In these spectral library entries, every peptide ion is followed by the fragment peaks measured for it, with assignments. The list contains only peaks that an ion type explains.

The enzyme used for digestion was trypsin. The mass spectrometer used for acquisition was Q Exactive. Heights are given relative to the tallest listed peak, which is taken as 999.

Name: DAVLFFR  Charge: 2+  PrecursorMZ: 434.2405
72.082	833	V immonium
86.097	332	L/I immonium
88.040	44	a1
120.081	266	F immonium
158.092	57	y1-NH3
159.076	435	a2
175.119	246	y1
185.165	122	int(VL-CO)
187.071	465	b2
213.159	50	int(VL)
233.165	59	int(LF-CO)
258.145	36	a3
261.159	64	int(LF)
267.149	66	int(FF-CO)
286.139	107	b3
295.145	25	int(FF)
305.161	194	y2-NH3
322.187	109	y2
452.230	96	y3-NH3
469.255	633	y3
565.313	44	y4-NH3
582.339	999	y4
681.408	352	y5
Match probability: 99%

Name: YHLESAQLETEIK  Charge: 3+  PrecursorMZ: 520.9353
110.072	331	H immonium
129.102	504	y1-H2O
130.086	379	y1-NH3
136.076	240	Y immonium
147.113	581	y1
203.103	79	int(ET-CO)
213.087	140	int(ET-H2O)
215.139	154	int(LE-CO)
231.098	306	int(ET)
242.187	73	y2-H2O
243.134	204	int(LE)
251.151	108	int(HL)
260.197	596	y2
273.134	111	a2
301.130	999	b2
342.131	168	int(ETE-H2O)
344.183	117	int(LET)
360.141	185	int(ETE)
371.229	133	y3-H2O
380.194	81	int(HLE)
389.239	109	y3
414.214	695	b3
473.225	121	int(LETE)
490.288	617	y4
543.257	369	b4
601.321	297	y5-H2O
612.279	628	b5-H2O
619.330	742	y5
630.291	535	b5
673.333	123	a6
683.316	516	b6-H2O
701.325	583	b6
732.414	889	y6
829.380	425	b7
842.465	86	y7-H2O
843.447	368	y7-NH3
Match probability: 99%